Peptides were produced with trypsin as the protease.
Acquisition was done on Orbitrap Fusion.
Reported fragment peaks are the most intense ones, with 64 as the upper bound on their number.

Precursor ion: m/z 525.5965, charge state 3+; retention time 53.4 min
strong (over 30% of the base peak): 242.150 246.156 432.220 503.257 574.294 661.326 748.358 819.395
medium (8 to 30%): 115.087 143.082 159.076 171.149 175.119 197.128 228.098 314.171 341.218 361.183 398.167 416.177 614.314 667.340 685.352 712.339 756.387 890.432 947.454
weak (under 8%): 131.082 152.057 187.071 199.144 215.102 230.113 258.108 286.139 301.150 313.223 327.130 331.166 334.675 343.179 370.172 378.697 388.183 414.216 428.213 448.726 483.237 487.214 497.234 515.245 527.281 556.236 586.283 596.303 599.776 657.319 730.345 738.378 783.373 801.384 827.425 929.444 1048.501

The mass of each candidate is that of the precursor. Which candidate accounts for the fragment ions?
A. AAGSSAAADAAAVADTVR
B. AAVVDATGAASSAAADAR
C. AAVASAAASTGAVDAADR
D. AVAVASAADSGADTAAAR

Select B (AAVVDATGAASSAAADAR).

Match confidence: 99%
Ions assigned:
mz,ion
115.09,a2
131.08,int(TG-CO)
143.08,b2
159.08,int(TG)
171.15,int(VV-CO)
175.12,y1
187.07,int(DA)
199.14,int(VV)
215.10,int(VD)
230.11,int(ATG)
242.15,b3
246.16,y2
258.11,int(AAD)
286.14,int(VDA)
301.15,int(ATGA)
313.22,a4
314.17,int(VVD)
331.17,y7(2+)
341.22,b4
361.18,y3
432.22,y4
503.26,y5
527.28,b6
574.29,y6
661.33,y7
667.34,b8-H2O
685.35,b8
730.35,y8-H2O
738.38,b9-H2O
748.36,y8
756.39,b9
801.38,y9-H2O
819.40,y9
827.43,b10
890.43,y10
929.44,y11-H2O
947.45,y11
1048.50,y12